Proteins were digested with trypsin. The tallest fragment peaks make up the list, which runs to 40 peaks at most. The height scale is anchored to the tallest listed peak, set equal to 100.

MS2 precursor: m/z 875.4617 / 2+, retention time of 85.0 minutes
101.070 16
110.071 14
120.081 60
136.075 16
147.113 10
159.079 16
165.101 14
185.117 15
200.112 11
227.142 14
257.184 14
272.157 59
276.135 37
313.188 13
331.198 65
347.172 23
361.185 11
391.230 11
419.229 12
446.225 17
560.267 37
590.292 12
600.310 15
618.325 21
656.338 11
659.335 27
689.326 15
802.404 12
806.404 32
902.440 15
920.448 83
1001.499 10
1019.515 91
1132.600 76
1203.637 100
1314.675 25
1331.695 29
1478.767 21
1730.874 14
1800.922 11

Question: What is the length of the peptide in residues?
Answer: 16 residues in total.

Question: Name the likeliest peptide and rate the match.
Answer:
#1 TGIFQALVNFVNDPSK (confidence 99%)

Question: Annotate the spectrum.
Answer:
101.070 → immonium Q
120.081 → immonium F
147.113 → y1
159.079 → b2
272.157 → b3
276.135 → internal-FQ
313.188 → y3-H2O
331.198 → y3
347.172 → internal-FQA
361.185 → internal-VNF
419.229 → b4
446.225 → y4
560.267 → y5
600.310 → b6-H2O
618.325 → b6
659.335 → y6
806.404 → y7
902.440 → y8-H2O
920.448 → y8
1001.499 → y9-H2O
1019.515 → y9
1132.600 → y10
1203.637 → y11
1314.675 → y12-NH3
1331.695 → y12
1478.767 → y13

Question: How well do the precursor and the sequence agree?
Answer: theoretical_mz=875.4621; error=-0.5 ppm.

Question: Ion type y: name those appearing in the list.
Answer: y1, y3, y4, y5, y6, y7, y8, y9, y10, y11, y12 and y13.

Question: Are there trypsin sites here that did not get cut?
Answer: Missed cleavages: none.

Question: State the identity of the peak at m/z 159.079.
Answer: The identity of the m/z 159.079 peak is b2: the first 2 residues (TG), charge 1+.